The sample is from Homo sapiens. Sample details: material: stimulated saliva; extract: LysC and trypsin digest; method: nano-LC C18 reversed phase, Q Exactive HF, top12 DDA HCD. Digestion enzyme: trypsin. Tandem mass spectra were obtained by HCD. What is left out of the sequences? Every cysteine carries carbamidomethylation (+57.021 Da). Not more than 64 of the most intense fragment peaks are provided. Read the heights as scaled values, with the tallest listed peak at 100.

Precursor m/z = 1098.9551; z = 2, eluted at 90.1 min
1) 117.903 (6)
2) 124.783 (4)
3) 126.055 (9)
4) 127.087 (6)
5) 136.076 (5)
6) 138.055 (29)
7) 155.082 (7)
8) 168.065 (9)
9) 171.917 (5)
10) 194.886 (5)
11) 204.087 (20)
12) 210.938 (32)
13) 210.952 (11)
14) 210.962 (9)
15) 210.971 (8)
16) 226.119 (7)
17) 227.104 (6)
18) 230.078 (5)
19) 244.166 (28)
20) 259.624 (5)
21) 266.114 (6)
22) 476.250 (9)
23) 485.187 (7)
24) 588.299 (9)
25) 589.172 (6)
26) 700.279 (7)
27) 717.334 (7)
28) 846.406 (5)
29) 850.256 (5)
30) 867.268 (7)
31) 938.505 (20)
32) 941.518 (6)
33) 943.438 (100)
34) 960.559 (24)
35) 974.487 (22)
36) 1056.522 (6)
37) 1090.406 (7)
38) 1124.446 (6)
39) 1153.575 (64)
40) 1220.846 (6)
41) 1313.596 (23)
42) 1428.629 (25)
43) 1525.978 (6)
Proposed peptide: MMN(+0.98)NNYDCPLPEEETNPK
Probability correct: 0.40
Other contenders: MMNN(+0.98)NYDCPLPEEETNPK, 0.25; MMNNN(+0.98)YDCPLPEEETNPK, 0.20
These differ only in where the modification sits.
Organism: Homo sapiens
Ions assigned under the best match:
y2 244.166
y5 588.299
y6 717.334
y8 943.438
y9 1056.522
y10 1153.575
y11 1313.596
y12 1428.629
b5-NH3 589.172
b7-NH3 867.268
internal PE 227.104
internal N(+0.98)N 230.078
internal PEEE 485.187
internal PEEETN 700.279
immonium Y 136.076